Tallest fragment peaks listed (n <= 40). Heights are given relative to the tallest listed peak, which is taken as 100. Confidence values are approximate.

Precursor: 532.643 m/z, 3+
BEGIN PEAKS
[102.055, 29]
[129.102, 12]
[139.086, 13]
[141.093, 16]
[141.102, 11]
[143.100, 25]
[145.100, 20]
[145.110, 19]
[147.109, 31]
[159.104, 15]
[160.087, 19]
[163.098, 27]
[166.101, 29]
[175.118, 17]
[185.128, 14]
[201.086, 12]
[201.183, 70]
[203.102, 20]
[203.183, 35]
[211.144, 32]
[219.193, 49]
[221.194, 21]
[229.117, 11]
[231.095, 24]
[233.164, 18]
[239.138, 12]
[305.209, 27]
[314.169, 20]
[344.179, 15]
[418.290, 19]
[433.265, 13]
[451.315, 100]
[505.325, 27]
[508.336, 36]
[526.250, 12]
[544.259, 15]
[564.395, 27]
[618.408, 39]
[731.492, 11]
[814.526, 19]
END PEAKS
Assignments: 451.315 y1, 564.395 y2, 231.095 b2, 344.179 b3, 544.259 b5, 526.250 b5-H2O, 203.102 a2, 314.169 int(ELA), 102.055 imm(E), 305.209 intact tag
Likeliest peptide: TELAEIVEFLK[iTRAQ8plex]
Estimated confidence: confident
PTMs: an iTRAQ 8-plex tag on K11
Molecular formula: C67[13C]7H122N15[15N]O22
Intensity explained: 30%
Bonds covered: 5 of 10
Protein: ATP-dependent zinc metalloprotease FtsH (ftsH, B0JL29)
Organism: Microcystis aeruginosa
Order not fixed by the main ion series: T1-E2, A4-E5, I6-F9

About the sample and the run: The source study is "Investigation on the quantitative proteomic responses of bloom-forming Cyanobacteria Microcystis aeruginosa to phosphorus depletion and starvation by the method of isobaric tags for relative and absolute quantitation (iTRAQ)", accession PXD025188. Origin (species): Microcystis aeruginosa. Sample conditions: strain: FACHB-905; material: cells; medium: BG-11 with varied phosphorus; time: 7 days; mixed conditions: phosphorus 5.4 mg/L (2 replicates), 0.054 mg/L (3 replicates), 0 mg/L (3 replicates); fraction: SCX fraction 5. Digestion of the proteins employed trypsin. MS instrument: Q Exactive HF | fragmentation: HCD.